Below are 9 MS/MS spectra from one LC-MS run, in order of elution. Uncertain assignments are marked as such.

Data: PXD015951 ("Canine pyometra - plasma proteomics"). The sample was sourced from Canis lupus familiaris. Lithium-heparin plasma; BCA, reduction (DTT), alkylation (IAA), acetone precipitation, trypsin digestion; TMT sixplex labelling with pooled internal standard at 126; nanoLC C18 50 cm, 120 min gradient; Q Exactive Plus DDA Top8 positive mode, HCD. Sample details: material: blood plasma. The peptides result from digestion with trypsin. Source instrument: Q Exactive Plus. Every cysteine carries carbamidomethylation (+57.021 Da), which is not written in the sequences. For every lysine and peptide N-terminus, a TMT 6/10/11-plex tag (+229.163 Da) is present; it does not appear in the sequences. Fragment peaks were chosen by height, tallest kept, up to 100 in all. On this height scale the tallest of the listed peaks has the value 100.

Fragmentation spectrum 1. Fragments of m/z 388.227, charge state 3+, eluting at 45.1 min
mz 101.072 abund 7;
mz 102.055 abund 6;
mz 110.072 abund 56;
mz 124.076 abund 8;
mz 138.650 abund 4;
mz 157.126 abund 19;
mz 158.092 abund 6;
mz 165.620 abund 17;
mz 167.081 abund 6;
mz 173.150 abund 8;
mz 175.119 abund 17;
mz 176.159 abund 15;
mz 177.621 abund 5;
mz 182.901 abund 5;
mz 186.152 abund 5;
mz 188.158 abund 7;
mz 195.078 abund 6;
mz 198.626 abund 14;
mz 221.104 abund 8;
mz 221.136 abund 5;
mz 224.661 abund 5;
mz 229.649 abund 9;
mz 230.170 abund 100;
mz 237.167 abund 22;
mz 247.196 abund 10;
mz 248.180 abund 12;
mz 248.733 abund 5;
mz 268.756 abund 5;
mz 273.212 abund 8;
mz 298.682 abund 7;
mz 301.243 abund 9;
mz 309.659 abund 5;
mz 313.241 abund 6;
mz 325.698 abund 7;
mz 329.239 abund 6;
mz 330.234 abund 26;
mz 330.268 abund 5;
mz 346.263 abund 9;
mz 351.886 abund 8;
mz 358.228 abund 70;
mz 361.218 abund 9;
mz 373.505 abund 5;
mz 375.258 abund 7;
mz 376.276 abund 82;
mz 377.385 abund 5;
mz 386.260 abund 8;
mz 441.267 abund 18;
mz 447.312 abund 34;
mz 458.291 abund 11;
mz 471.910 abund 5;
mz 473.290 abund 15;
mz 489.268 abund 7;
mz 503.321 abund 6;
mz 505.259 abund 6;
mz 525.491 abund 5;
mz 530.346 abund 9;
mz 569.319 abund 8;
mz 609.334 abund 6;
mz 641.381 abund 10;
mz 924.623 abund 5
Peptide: not identified

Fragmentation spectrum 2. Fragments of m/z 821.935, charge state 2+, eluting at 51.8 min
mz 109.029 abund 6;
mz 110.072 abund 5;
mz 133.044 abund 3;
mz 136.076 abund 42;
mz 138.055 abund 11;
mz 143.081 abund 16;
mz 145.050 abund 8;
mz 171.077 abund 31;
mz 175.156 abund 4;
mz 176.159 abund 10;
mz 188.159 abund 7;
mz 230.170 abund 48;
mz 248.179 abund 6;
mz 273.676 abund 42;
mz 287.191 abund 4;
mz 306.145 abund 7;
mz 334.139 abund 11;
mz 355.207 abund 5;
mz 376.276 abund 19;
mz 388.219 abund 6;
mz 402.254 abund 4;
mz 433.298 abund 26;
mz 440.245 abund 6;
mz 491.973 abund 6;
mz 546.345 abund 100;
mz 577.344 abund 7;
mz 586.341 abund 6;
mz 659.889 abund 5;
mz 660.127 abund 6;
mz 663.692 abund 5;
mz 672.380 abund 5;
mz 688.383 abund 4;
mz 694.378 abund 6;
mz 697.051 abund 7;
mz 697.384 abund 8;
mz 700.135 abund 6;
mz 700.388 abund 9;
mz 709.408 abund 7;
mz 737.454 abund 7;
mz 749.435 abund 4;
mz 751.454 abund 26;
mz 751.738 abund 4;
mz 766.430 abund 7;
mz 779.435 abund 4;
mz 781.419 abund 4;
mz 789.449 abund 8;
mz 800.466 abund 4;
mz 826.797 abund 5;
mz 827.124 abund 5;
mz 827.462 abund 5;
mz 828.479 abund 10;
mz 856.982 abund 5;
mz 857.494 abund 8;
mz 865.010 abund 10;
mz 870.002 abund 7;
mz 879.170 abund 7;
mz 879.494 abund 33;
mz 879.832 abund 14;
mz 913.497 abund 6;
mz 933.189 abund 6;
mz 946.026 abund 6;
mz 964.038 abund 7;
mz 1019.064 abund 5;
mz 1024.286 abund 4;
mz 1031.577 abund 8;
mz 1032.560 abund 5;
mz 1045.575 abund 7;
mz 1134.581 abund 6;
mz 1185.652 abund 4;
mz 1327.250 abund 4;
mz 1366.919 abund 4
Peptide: unassigned

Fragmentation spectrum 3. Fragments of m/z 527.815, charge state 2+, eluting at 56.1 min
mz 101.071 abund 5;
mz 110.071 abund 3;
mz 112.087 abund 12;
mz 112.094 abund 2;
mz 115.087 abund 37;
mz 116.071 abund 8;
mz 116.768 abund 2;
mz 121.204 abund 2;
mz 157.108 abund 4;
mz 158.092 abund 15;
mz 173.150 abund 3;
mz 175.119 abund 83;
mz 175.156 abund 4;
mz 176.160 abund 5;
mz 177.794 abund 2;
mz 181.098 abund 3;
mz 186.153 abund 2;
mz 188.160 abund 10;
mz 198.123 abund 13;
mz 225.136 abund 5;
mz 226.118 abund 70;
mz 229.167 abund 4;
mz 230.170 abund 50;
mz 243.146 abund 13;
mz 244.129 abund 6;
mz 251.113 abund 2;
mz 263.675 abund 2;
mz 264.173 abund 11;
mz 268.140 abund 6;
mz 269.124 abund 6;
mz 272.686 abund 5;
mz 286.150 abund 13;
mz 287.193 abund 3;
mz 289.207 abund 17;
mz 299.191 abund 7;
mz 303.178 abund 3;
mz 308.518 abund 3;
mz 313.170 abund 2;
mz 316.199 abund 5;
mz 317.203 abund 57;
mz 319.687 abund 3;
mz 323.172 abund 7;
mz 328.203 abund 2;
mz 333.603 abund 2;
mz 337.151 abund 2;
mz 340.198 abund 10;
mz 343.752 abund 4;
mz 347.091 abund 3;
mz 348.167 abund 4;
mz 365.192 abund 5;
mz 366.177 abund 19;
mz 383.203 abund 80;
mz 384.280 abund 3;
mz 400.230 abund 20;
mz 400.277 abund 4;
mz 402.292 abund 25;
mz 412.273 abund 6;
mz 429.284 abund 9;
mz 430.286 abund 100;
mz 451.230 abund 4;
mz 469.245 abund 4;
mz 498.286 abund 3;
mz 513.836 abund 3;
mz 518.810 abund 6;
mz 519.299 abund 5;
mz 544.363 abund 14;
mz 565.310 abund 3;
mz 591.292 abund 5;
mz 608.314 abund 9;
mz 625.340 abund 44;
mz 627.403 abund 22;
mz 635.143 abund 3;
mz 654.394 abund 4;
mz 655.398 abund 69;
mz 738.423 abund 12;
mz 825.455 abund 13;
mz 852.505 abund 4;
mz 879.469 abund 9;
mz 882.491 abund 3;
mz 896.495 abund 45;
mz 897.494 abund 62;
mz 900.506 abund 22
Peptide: SLPQPQR
Confidence: 55%
Alternatives: nothing close
Annotation:
y1+	175.119
y2+	303.178
y3+	400.230
y5+	625.340
y5++	313.170
y6+	738.423
b1+	317.203
b2+	430.286
b4+	655.398
y1-H2O+	157.108
y1-NH3+	158.092
y2-NH3+	286.150
y3-NH3+	383.203
y5-NH3+	608.314
b2-H2O+	412.273
a1+	289.207
a2+	402.292
a4+	627.403
precursor-H2O++	518.810
precursor-NH3++	519.299
internal-PQ-CO	198.123
internal-PQ	226.118
internal-PQP	323.172
internal-PQPQ	451.230
imm. Q	101.071
imm. R-NH3	112.087
cleaved tag	230.170

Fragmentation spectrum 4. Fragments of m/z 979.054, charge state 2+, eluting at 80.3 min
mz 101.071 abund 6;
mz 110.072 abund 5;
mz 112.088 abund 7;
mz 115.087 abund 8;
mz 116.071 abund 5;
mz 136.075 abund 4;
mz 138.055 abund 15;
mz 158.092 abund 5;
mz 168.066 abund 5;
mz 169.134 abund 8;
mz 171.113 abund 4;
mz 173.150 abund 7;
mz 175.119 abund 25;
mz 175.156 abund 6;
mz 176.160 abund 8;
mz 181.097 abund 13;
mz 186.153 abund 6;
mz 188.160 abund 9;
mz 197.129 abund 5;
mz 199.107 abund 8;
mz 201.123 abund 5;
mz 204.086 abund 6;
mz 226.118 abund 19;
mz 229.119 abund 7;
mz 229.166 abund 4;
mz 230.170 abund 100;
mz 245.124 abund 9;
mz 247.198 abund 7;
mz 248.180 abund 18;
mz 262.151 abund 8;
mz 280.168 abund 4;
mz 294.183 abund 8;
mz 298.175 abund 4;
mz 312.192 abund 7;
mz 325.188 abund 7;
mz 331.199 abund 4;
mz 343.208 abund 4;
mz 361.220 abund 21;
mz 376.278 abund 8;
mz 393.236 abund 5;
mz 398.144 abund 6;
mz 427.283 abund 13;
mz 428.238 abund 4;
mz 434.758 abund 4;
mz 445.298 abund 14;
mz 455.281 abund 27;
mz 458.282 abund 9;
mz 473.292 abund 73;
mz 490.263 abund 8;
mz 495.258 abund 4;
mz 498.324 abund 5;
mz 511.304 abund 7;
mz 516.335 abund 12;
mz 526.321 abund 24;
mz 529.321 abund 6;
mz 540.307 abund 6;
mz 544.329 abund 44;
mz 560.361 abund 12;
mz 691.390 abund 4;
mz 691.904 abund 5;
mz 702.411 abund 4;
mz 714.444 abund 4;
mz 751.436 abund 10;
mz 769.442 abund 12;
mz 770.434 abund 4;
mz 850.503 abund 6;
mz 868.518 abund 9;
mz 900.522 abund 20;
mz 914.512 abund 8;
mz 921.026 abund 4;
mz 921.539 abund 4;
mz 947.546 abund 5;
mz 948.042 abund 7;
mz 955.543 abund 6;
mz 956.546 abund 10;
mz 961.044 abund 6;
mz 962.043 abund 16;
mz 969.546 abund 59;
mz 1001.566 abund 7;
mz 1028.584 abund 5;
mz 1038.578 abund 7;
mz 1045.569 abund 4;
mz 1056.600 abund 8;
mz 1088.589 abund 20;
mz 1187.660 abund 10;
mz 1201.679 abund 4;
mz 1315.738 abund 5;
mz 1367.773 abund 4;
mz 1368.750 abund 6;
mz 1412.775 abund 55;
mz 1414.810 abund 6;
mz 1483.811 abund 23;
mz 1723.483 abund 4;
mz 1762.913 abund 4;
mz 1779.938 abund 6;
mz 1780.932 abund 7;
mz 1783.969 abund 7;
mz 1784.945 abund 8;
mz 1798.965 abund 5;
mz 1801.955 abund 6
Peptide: no peptide assigned

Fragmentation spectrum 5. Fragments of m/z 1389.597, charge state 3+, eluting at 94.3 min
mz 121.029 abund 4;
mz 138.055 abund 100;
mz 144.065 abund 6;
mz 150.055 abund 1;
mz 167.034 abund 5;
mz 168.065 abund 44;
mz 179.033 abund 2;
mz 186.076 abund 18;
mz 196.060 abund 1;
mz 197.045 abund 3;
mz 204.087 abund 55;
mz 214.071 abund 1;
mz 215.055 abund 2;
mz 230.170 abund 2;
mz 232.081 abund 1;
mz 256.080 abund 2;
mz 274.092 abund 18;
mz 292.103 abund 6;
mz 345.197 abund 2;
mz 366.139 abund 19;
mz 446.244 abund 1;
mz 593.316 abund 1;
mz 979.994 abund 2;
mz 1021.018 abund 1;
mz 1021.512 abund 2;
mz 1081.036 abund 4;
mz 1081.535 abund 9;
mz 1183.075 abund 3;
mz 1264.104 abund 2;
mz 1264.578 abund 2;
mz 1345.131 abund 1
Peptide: no reliable match

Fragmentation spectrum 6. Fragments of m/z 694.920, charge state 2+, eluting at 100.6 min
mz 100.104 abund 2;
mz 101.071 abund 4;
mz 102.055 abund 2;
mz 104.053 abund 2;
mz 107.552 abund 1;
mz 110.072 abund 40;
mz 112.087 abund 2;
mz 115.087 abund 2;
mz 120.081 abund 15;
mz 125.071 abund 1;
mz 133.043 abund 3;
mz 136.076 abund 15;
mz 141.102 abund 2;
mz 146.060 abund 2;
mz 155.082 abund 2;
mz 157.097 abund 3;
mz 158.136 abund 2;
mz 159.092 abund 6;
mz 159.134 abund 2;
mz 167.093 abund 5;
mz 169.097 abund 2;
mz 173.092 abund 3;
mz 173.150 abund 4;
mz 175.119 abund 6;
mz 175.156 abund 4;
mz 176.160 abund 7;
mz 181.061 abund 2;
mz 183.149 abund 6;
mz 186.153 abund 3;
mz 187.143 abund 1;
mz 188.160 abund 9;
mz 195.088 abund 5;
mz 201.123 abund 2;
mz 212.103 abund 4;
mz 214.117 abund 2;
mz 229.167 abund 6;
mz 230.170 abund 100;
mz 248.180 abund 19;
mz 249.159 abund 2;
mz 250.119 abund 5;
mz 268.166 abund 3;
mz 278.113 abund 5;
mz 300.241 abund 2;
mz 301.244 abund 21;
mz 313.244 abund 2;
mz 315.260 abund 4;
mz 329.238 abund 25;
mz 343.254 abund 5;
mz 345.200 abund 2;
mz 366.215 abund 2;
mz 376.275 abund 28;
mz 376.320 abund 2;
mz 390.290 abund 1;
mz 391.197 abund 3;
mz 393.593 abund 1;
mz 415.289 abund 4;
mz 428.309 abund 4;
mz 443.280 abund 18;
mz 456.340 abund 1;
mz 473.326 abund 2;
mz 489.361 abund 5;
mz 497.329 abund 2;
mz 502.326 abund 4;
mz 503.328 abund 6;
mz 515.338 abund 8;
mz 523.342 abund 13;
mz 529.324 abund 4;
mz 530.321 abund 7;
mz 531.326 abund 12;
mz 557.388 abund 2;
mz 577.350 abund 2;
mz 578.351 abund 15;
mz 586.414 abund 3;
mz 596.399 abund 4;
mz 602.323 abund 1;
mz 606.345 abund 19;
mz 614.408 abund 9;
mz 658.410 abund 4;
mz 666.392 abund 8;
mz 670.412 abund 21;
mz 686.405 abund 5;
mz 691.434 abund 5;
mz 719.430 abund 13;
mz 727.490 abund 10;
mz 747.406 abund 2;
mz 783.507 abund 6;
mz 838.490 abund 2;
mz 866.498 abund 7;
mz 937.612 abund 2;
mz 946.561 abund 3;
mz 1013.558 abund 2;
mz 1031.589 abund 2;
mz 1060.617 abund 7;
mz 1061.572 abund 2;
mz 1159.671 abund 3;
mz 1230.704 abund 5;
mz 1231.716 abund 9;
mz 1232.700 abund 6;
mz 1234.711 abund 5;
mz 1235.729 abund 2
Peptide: no confident match

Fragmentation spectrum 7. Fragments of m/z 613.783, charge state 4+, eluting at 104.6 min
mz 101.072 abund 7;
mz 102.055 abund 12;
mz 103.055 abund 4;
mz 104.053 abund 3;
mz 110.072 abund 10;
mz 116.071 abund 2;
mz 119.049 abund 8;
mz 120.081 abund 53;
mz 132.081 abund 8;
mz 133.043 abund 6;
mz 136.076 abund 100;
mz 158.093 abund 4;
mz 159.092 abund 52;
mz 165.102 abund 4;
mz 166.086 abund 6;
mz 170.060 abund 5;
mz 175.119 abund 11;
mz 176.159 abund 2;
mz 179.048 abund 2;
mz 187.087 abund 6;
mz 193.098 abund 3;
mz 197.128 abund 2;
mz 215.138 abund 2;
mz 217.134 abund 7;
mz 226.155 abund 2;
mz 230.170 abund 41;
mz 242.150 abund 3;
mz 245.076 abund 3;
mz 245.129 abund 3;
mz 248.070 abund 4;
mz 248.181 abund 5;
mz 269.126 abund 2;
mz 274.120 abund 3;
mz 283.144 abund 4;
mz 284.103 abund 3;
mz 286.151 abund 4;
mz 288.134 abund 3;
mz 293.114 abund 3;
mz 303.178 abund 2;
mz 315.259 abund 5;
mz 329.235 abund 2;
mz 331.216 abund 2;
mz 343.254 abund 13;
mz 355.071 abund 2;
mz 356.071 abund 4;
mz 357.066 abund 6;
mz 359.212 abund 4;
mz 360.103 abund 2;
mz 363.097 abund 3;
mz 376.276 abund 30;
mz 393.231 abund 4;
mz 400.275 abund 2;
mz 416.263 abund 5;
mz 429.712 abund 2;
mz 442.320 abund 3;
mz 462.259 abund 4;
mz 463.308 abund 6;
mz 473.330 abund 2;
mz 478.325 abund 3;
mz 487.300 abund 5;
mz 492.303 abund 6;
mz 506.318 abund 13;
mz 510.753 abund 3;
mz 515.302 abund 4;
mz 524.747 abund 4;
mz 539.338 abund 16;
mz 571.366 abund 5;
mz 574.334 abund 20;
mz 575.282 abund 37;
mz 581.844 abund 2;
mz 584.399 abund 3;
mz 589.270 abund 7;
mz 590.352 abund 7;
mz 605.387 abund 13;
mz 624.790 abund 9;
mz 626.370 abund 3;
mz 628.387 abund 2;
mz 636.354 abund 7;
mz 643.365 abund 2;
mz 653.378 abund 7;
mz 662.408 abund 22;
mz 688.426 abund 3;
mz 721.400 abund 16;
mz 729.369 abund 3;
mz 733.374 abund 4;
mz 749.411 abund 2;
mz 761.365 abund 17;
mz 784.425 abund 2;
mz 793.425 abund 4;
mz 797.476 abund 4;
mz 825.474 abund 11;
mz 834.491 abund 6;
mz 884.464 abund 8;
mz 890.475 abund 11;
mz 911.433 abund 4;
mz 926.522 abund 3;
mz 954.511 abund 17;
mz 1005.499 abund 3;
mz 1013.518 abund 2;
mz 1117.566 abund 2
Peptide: no confident match

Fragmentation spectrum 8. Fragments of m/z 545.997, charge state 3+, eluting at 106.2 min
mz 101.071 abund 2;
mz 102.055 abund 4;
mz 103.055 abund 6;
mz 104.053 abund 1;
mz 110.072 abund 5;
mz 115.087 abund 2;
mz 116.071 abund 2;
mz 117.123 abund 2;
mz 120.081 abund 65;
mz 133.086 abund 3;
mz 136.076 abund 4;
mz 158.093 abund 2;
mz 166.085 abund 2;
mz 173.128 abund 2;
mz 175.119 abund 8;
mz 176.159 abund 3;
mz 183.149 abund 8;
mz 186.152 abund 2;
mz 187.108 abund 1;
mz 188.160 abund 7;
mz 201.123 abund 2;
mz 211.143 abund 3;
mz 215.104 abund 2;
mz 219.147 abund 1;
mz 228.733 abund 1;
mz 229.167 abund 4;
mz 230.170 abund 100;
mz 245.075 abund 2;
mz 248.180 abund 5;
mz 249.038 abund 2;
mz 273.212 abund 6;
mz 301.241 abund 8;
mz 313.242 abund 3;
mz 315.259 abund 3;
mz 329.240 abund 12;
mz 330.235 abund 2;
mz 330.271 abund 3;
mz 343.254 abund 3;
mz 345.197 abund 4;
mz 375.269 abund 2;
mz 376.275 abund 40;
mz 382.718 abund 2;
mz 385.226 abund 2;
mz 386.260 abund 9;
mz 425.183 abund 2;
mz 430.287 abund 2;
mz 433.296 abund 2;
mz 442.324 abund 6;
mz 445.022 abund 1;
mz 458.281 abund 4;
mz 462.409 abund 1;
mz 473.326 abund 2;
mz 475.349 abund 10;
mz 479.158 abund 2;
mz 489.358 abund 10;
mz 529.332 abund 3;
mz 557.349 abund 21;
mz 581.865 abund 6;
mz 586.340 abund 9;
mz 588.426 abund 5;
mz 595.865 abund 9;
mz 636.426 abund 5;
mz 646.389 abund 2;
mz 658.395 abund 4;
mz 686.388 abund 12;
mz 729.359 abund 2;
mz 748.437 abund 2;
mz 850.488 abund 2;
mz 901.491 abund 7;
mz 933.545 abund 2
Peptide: DLQLSDVFLK
Confidence: 70%
Alternatives: nothing close
Annotation:
y1+	376.275
y2+	489.358
y3+	636.426
y9++	646.389
b1+	345.197
b2+	458.281
b3+	586.340
b6+	901.491
a2+	430.287
imm. Q	101.071
imm. F	120.081
cleaved tag	230.170

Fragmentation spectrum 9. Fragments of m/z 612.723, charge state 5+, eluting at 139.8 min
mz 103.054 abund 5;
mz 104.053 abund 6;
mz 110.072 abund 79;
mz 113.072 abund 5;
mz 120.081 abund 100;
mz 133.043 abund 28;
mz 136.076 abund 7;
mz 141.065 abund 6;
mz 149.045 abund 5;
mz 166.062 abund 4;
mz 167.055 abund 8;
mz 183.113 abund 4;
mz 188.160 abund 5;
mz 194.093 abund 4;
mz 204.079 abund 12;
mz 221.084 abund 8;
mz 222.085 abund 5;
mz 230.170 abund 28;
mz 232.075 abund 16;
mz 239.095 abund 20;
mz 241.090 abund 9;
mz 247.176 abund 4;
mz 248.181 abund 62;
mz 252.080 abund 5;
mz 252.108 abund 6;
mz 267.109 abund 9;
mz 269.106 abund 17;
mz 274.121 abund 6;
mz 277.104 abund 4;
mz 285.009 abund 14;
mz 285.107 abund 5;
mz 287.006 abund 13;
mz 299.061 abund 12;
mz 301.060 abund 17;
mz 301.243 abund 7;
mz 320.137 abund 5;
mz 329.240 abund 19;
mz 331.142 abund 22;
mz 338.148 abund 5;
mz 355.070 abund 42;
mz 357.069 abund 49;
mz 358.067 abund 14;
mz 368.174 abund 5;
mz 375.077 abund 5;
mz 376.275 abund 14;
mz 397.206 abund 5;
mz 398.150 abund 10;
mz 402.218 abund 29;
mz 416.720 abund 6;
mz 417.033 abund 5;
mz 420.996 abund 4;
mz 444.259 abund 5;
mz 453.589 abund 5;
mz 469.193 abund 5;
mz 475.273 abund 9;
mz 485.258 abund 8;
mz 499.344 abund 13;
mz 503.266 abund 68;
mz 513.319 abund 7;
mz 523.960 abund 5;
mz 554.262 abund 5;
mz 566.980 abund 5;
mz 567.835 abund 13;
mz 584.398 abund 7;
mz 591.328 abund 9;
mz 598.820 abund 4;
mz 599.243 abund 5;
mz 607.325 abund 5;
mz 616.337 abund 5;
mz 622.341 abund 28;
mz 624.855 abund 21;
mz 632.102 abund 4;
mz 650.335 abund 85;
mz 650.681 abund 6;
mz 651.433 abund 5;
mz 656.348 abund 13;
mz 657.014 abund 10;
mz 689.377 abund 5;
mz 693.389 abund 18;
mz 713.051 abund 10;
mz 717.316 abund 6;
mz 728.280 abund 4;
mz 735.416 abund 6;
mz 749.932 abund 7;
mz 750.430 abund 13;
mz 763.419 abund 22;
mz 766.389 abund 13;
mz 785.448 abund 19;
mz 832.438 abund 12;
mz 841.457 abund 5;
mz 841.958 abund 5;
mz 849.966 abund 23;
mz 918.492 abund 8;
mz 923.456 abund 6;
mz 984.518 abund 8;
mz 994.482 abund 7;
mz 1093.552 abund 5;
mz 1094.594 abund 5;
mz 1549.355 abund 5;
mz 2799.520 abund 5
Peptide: unknown